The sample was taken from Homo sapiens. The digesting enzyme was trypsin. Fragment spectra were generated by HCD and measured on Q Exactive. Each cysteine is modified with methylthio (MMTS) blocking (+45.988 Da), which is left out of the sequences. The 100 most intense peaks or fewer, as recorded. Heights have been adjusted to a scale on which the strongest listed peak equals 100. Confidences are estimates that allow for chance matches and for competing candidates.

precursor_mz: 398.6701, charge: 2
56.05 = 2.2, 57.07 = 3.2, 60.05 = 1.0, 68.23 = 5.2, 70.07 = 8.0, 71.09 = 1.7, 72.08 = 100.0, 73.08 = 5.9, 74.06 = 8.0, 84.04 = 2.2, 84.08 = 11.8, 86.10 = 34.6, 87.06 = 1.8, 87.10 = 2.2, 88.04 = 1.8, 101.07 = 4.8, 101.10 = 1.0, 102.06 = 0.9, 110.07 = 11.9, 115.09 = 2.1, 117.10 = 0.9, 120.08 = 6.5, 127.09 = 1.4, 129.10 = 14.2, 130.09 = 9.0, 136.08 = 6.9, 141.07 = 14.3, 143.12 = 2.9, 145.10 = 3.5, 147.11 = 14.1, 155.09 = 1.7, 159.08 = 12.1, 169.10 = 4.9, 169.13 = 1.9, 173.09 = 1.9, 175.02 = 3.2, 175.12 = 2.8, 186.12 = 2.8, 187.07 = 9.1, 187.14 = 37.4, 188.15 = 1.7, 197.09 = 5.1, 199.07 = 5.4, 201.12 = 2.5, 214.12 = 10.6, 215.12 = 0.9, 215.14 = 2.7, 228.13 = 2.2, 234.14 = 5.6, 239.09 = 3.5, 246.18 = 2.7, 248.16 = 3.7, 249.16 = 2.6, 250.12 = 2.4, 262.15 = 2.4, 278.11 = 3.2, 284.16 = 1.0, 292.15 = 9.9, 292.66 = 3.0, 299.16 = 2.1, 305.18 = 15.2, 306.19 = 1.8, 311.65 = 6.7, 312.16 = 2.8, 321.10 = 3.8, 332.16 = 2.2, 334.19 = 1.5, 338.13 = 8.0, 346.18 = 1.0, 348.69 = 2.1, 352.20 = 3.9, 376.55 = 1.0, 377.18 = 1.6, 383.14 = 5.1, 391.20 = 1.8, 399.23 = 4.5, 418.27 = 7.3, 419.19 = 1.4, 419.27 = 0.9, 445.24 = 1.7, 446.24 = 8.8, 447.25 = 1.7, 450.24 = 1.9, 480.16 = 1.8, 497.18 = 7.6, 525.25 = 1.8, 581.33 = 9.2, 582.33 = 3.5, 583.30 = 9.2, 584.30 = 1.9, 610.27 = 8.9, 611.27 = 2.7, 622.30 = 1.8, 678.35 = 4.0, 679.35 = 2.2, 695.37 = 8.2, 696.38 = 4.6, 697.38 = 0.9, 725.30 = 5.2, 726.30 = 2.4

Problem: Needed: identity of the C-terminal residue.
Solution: K (lysine).

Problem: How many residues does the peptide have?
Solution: It contains 7 residues.

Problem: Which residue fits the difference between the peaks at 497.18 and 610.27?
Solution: The gap comes to 113.09. The residue that fits is leucine or isoleucine (L/I), residue mass 113.08.

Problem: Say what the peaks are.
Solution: imm. S (60.05); imm. K-NH3 (84.08); imm. L/I (86.10); imm. N (87.06); imm. L/I 13C (87.10); imm. D (88.04); y1-H2O (129.10); y1-NH3 (130.09); y1 (147.11); a2 (159.08); b2 (187.07); y2 (234.14); y3 (383.14); y4-NH3 (480.16); y4 (497.18); y5 (610.27); y5 13C (611.27); y6 (725.30); y6 13C (726.30)

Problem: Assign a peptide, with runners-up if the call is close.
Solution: ADLNCSK 0.99